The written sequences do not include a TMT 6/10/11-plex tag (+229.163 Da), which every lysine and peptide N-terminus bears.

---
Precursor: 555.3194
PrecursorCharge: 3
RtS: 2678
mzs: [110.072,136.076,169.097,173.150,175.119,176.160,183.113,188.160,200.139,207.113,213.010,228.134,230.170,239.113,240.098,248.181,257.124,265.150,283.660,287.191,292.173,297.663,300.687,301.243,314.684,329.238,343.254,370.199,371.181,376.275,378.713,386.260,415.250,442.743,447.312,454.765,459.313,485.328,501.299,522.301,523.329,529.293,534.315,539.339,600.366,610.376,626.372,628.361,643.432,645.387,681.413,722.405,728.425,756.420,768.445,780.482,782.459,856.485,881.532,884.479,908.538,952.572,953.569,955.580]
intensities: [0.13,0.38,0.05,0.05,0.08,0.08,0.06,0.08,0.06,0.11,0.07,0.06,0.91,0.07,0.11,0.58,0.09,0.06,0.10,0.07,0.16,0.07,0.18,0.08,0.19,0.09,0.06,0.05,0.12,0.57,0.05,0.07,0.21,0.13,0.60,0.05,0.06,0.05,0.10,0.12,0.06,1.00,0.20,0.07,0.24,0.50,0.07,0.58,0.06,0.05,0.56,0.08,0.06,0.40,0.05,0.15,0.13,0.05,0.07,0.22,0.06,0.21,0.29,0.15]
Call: GQNVQQVAYAK, very strong, 99%
Modified residues: only the fixed ones; Calculated mass: 1662.9459 Da; Bond coverage: 10 of 10; Stretches of unproven order: none
Peak labels: 376.275: y_1, 447.312: y_2, 610.376: y_3, 681.413: y_4, 780.482: y_5, 908.538: y_6, 287.191: b_1, 415.250: b_2, 529.293: b_3, 628.361: b_4, 756.420: b_5, 884.479: b_6, 501.299: a_3, 600.366: a_4, 728.425: a_5, 856.485: a_6, 200.139: internal VQ-CO, 228.134: internal VQ, 257.124: internal QQ, 136.076: Imm-Y, 230.170: intact tag

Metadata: Source organism: Equus caballus. Conditions of this sample: strain: Warmblood; material: gluteus medius muscle; mixed groups: myofibrillar myopathy and control horses in one TMT10 set; extract: RIPA buffer protein extract, tryptic peptides. Protein cleavage by trypsin. Instrument | Q Exactive HF.